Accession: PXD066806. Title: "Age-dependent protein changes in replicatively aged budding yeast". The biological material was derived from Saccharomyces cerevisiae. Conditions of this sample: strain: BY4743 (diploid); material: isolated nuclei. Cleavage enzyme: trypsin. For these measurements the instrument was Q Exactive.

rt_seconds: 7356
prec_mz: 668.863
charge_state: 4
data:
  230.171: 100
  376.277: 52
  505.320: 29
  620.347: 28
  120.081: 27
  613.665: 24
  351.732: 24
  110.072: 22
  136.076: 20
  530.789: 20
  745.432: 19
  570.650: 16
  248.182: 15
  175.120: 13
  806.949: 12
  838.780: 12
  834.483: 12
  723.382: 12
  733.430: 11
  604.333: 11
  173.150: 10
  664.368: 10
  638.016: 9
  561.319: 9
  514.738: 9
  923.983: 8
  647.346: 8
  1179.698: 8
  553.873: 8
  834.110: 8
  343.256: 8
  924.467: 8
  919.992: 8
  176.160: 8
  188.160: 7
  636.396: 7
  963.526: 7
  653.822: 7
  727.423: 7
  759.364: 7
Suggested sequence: [+229.1629]-K[+229.1629]DENDK[+229.1629]YEETIDEK[+229.1629]
Chance of being right: 99%
Alternatives: none
Modifications: a TMT 6/10/11-plex tag on the N-terminus, a TMT 6/10/11-plex tag on K1, a TMT 6/10/11-plex tag on K6 and a TMT 6/10/11-plex tag on K14 | Monoisotopic mass: 2671.4364 Da | Explained intensity: 61% | Cleavages seen: 8 of 13 | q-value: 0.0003 | Protein's organism: Saccharomyces cerevisiae
Fragment matches:
* 376.277 = y1
* 505.320 = y2
* 620.347 = y3
* 733.430 = y4
* 834.483 = y5
* 963.526 = y6
* 806.949 = y9 2+
* 351.732 = b2 2+
* 530.789 = b5 2+
* 570.650 = b8 3+
* 919.992 = b9 2+
* 613.665 = b9 3+
* 647.346 = b10 3+
* 723.382 = b12 3+
* 664.368 = precursor-H2O 4+
* 136.076 = Imm-Y
* 230.171 = whole tag